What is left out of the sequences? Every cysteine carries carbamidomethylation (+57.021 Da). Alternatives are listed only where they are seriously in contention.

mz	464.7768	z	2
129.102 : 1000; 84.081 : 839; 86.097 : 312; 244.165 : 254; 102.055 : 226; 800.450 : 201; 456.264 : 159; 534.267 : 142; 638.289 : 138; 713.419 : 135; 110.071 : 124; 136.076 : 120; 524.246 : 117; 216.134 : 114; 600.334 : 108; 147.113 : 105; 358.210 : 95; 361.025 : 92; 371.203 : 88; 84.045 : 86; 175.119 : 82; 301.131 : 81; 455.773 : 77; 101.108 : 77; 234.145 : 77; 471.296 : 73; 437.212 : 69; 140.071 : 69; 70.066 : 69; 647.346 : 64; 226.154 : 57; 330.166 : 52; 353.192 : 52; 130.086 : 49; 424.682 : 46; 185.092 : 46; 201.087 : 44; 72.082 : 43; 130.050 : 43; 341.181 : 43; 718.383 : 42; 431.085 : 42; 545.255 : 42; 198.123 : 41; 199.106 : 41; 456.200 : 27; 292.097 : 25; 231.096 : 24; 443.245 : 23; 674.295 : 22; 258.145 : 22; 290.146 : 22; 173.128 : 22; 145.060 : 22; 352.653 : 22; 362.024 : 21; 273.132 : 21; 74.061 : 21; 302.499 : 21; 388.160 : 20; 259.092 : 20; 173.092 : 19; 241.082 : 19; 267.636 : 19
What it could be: {"KSIEINPK": "99%"}
Modified residues: none | Formula: C41H73N11O13 | Bond coverage: 7 of 7 | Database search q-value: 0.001 | Measured neutral mass: 927.539 Da | Order not fixed by the main ion series: none
Peak annotations:
y1 147.11
y2 244.17
y3 358.21
y4 471.30
y5 600.33
y6 713.42
y7 800.45
b2 216.13
y1-H2O 129.10
y1-NH3 130.09
y2-H2O 226.15
y3-NH3 341.18
b2-H2O 198.12
b2-NH3 199.11
a1 101.11
precursor-H2O 2+ 455.77
precursor-NH3 2+ 456.26
internal SIE 330.17
imm. P 70.07
imm. E-H2O 84.05
imm. K-NH3 84.08
imm. L/I 86.10
imm. E 102.06

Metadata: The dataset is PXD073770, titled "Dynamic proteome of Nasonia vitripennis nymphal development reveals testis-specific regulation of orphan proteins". Sample organism: Nasonia vitripennis. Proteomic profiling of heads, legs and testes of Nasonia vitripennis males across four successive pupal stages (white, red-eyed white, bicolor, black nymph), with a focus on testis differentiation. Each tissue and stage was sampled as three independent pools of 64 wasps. enzyme=trypsin. Instrument of acquisition: Q Exactive HF.